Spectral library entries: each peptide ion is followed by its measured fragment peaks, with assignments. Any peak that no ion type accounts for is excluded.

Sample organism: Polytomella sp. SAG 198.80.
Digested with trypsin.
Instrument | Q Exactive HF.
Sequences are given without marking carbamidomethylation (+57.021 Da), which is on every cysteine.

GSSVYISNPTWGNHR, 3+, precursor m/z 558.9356
m/z = 136.0759 rel_int = 0.06 ion = Y immonium / m/z = 175.1192 rel_int = 0.06 ion = y1 /
m/z = 434.2144 rel_int = 0.13 ion = y7^2 / m/z = 483.2424 rel_int = 0.17 ion = y4 /
m/z = 669.3214 rel_int = 0.45 ion = y5 / m/z = 770.3652 rel_int = 0.20 ion = y6 /
m/z = 849.4059 rel_int = 0.14 ion = y7-H2O / m/z = 867.4236 rel_int = 1.00 ion = y7 /
m/z = 981.4645 rel_int = 0.16 ion = y8 / m/z = 1051.4684 rel_int = 0.10 ion = y9-NH3 /
m/z = 1068.4948 rel_int = 0.78 ion = y9
Estimated confidence: 99%